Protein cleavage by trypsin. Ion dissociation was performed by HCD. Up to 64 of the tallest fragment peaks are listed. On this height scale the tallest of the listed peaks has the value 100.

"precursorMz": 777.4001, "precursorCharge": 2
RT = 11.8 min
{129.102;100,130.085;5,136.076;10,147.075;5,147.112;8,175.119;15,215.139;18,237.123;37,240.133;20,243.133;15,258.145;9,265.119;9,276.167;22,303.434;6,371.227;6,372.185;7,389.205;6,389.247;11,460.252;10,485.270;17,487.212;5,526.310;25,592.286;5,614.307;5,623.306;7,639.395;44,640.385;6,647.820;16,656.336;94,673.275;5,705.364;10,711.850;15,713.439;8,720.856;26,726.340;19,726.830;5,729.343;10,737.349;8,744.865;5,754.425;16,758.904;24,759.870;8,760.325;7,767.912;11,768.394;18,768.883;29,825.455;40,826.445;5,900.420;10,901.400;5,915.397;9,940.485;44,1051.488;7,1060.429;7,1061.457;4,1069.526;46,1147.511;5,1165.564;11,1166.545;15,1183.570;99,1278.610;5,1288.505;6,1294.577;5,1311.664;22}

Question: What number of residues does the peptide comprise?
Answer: 13 residues long.

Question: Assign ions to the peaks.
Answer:
  175.119 y1 +R
  276.167 y2 +T
  389.247 y3 +I
  526.310 y4 +H
  639.395 y5 +L
  754.425 y6 +D
  825.455 y7 +A
  940.485 y8 +D
  1069.526 y9 +E
  1183.570 y10 +N
  592.286 y10^2
  1311.664 y11 +K
  656.336 y11^2
  720.856 y12^2 +E
  243.133 b2 +IE
  371.227 b3 +K
  485.270 b4 +N
  614.307 b5 +E
  729.343 b6 +D
  915.397 b8 +AD
  1165.564 b10 +LH
  1166.545 y10-17
  647.820 y11-17^2
  711.850 y12-18^2
  215.139 a2
  768.394 p-18^2
  768.883 p-17^2
  240.133 int(EK-18)
  258.145 int(EK)
  372.185 int(EKN)
  487.212 int(KNED)

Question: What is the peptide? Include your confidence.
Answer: IEKNEDADLHITR - 0.99